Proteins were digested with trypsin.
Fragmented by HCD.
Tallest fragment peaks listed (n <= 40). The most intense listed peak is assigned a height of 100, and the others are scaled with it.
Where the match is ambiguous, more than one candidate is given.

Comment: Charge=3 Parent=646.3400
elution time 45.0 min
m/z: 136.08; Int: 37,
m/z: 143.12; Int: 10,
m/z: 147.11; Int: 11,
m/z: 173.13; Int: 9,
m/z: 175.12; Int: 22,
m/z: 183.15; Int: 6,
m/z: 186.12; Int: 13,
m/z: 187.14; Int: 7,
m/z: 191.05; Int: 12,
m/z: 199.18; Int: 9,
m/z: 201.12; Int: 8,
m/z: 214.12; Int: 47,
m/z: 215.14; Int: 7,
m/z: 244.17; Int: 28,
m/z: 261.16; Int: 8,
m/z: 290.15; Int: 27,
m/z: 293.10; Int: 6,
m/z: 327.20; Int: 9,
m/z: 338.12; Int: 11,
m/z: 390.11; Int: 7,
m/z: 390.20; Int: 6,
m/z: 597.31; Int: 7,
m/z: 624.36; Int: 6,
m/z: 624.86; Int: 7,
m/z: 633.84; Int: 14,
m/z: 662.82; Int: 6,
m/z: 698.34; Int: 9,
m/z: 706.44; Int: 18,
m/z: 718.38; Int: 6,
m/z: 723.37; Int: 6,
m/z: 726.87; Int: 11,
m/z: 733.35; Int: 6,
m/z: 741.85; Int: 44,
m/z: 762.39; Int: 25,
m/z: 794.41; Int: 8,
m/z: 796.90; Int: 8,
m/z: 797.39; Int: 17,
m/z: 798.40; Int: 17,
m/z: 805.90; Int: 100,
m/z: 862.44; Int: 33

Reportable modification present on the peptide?
Yes, namely carbamylation on the N-terminus.

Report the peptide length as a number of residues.
Length: 17 residues.

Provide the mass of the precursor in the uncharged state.
1935.998 Da; that is (m/z − 1.00728) times 3.

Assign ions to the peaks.
147.11 y1 +K | 597.31 y4 +MYR | 797.39 y6 +AE | 633.84 y10++ | 726.87 y12++ +AD | 762.39 y13++ +A | 805.90 y14++ +S | 862.44 y15++ +I | 214.12 b2 +[+43.0058]-GI | 327.20 b3 +I | 390.20 y6-H2O++ | 796.90 y14-H2O++ | 186.12 a2 | 173.13 IS-CO internal | 201.12 IS internal | 136.08 imm. Y | 798.40 y6 M+1

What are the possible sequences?
[+43.0058]-GIISAADRLEAAEMYRK [very likely]

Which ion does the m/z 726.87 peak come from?
m/z 726.87 is assigned as y12++, that is, the last 12 residues (ADRLEAAEMYRK), charge 2+.

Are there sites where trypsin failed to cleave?
2 missed: after R8 and R16.

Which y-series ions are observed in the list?
y1, y4, y6, y10, y12, y13, y14 and y15.

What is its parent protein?
Uridine 5'-monophosphate synthase (UMPS, P11172), residues 452 to 468.